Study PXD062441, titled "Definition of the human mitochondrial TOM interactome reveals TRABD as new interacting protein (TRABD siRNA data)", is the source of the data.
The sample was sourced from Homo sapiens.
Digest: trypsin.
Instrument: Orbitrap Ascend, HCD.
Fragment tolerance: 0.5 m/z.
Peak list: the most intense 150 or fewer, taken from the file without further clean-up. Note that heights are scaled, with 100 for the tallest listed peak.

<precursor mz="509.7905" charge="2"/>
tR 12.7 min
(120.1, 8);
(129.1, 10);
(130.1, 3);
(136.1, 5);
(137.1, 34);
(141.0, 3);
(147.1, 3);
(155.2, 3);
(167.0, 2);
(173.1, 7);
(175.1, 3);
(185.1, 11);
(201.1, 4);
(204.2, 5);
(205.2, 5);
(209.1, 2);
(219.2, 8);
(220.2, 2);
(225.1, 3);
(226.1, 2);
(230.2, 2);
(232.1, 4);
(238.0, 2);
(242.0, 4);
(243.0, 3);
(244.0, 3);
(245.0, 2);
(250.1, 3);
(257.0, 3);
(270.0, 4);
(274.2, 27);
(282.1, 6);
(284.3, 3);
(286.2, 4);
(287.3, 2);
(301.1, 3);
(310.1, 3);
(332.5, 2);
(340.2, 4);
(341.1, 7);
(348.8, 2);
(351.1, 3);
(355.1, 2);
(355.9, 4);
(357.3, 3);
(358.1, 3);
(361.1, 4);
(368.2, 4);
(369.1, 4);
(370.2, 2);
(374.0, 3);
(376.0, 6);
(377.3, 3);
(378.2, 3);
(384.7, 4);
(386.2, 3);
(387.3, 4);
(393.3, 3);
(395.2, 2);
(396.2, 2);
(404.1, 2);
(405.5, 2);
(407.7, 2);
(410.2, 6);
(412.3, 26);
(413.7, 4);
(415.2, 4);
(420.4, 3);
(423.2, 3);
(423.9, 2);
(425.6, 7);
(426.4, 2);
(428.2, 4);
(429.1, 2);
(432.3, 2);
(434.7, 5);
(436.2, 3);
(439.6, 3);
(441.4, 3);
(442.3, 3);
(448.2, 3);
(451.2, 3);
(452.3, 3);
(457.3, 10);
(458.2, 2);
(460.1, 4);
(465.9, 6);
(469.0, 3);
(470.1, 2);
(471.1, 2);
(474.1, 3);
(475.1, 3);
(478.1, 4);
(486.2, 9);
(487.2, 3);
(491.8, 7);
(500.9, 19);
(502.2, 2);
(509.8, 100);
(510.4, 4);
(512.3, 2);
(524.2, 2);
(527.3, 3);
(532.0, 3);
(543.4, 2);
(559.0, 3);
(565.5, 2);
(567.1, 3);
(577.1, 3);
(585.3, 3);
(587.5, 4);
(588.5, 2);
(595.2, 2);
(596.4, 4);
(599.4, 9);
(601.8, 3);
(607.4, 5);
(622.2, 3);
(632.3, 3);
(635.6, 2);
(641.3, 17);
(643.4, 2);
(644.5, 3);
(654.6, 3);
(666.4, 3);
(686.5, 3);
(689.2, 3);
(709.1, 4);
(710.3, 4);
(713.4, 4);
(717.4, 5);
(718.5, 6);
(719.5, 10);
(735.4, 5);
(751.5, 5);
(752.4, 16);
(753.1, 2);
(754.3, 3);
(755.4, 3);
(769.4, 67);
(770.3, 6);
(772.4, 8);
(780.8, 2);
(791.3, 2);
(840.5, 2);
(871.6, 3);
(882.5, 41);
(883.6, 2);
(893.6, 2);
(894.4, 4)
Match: K[Label:13C(6)15N(2)]IQNDAGVR[Label:13C(6)15N(4)]
Estimated confidence: near certain, 99%
Other possibilities: -
Mods: a heavy SILAC label on K1 and a heavy SILAC label on R9
Chemical formula: C29[13C]12H73N9[15N]6O14
Explained intensity: 28%
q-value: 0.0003
Measured neutral mass: 1017.566 Da
Peaks accounted for:
- y1, 185.1
- y2, 284.3
- y3, 341.1
- y4, 412.3
- prec-H2O++, 500.9
- y5, 527.3
- b5, 607.4
- y6, 641.3
- b7-H2O, 717.4
- b7, 735.4
- y7-H2O, 751.5
- y7-NH3, 752.4
- y7, 769.4
- y7 isotope, 770.3
- y8, 882.5
- y8 isotope, 883.6